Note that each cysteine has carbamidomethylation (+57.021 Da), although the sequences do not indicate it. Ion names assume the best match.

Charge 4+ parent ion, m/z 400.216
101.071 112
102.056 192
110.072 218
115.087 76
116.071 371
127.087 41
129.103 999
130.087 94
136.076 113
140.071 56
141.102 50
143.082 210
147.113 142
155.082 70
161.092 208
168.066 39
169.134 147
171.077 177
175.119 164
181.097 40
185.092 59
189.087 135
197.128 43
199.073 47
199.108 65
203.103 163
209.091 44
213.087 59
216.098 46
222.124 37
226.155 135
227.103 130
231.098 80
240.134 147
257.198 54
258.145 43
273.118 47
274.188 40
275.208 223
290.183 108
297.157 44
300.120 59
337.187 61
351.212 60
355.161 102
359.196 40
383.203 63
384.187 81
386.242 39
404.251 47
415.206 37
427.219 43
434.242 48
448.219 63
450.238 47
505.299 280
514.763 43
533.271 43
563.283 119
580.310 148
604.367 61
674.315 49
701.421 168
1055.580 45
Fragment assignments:
y(1)	147.113
y(2)	275.208
y(3)	404.251
y(4)	505.299
y(5)	604.367
y(6)	701.421
y(6)^2	351.212
y(9)	1055.580
b(2)	189.087
y(1)-H2O	129.103
y(1)-NH3	130.087
y(2)-H2O	257.198
y(3)-H2O	386.242
b(2)-H2O	171.077
b(3)-H2O	300.120
a(2)	161.092
int PEQ	355.161
int TEK	359.196
int PVTE	427.219
int PKPEQ	580.310
immonium Q	101.071
immonium E	102.056
Top candidate: STEPKPEQPVTEKK (confident)
Molecular formula: C69H116N18O25; Share of listed intensity explained: 49%; Cleavages seen: 8 of 13; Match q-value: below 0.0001; From protein: Putative 26S proteasome complex subunit sem-1 (sem-1, Q7SA04); Location: 12-25; Protein's organism: Neurospora crassa

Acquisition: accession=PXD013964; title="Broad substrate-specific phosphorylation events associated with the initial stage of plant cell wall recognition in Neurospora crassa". The biological source of the sample is Neurospora crassa. Recorded for this sample: strain: FGSC 2489; genotype: wild type; medium: Vogel's salts, pre-grown on 2% sucrose; treatment: D-galacturonic acid + L-rhamnose; dose: 1 mM each; time: 2 minute. Digestion was done with trypsin. Recorded on Q Exactive.